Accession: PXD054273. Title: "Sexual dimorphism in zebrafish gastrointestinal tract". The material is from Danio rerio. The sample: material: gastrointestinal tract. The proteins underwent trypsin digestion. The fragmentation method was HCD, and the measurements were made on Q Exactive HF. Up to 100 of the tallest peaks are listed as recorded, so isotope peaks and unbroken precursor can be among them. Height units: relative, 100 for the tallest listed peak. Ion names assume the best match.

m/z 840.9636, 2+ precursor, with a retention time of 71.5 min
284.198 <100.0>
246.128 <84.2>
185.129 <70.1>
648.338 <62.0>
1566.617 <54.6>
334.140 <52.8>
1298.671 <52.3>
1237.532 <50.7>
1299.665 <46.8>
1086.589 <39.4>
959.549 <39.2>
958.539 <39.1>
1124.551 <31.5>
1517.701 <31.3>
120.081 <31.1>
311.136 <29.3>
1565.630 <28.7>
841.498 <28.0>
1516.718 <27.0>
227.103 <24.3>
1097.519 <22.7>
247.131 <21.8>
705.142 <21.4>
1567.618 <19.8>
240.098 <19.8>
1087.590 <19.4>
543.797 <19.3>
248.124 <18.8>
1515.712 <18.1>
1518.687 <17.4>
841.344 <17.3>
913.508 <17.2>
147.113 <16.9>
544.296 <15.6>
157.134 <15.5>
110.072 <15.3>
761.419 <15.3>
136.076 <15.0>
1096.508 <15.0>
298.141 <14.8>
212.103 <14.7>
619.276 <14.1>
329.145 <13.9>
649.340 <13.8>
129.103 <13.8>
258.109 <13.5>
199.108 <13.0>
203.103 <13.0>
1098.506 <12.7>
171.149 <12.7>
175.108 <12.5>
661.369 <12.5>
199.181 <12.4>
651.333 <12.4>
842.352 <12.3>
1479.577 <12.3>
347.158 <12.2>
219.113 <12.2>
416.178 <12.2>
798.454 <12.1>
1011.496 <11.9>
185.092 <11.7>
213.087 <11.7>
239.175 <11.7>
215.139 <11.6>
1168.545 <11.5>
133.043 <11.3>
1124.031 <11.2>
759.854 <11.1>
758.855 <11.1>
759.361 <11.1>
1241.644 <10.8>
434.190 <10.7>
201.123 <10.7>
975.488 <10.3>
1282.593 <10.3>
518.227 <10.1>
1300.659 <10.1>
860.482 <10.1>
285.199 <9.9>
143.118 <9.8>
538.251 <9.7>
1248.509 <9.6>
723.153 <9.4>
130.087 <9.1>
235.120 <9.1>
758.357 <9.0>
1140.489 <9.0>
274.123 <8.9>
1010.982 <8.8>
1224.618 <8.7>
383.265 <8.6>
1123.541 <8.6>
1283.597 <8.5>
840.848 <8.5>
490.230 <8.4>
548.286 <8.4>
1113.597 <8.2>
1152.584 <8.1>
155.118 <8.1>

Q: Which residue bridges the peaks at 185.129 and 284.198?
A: It works out to 99.069, which fits valine (V) (residue mass 99.068).

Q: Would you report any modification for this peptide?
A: No, nothing to report.

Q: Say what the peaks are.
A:
147.113,y1
648.338,y6
761.419,y7
860.482,y8
1086.589,y10
543.797,y10 2+
1298.671,y12
185.129,b2
284.198,b3
383.265,b4
129.103,y1-H2O
130.087,y1-NH3
157.134,a2
538.251,int PDPEV
651.333,int PDPEVL
120.081,Imm-F
285.199,b3 isotope
544.296,y10 2+ isotope
649.340,y6 isotope
1087.590,y10 isotope
1299.665,y12 isotope
1300.659,y12 2nd isotope

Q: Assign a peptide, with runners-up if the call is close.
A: AIVVPDPEVLPGFAEK 0.99